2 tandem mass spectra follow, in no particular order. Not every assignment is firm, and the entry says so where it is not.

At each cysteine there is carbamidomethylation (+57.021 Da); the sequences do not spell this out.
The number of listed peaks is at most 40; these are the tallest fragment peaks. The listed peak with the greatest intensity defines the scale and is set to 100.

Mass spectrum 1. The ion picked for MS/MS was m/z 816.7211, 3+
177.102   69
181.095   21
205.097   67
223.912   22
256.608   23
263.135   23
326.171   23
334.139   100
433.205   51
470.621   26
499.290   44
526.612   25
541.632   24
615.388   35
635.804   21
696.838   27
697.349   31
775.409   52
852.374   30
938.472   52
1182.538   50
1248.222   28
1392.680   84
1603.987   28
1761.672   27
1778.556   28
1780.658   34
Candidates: unknown

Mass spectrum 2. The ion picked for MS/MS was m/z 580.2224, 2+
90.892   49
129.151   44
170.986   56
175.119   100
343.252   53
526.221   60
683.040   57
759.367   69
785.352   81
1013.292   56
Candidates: unidentified

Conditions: The biological source of the sample is Homo sapiens. Mass spectrometer used: Q Exactive HF.